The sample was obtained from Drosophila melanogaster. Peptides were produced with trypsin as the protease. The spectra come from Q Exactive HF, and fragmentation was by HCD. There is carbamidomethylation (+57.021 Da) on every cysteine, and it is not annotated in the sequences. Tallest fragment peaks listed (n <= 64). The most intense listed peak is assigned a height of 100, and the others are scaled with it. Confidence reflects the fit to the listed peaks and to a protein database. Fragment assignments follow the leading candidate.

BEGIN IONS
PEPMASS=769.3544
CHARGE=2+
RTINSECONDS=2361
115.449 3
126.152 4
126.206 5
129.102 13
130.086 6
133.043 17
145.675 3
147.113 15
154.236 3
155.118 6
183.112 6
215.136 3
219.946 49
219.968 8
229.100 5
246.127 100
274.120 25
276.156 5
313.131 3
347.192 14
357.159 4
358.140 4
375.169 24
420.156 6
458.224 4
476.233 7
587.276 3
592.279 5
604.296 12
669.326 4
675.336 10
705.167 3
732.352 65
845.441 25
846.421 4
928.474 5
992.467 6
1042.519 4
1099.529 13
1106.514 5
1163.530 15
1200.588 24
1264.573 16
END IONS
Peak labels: y1 (147.113); y2 (276.156); y3 (347.192); y4 (476.233); y5 (604.296); y6 (675.336); y7 (732.352); y8 (845.441); y9 (992.467); y10 (1106.514); y11 (1163.530); y12 (1264.573); b2 (274.120); b3 (375.169); y1-H2O (129.102); y1-NH3 (130.086); y4-H2O (458.224); y5-NH3 (587.276); y9-CH4SO (928.474); y10-CH4SO (1042.519); y12-CH4SO (1200.588); b3-H2O (357.159); a1 (133.043); a2 (246.127); internal-TGNM[Oxidation] (420.156)
Interpretation: CLTGNM[Oxidation]IGAQEAEK (0.99)
Modifications: oxidation on M6
Calculated monoisotopic mass: 1536.6912 Da
Mass error: +2.0 ppm
Share of listed intensity explained: 77%
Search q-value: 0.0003
Termini: one end was not made by the enzyme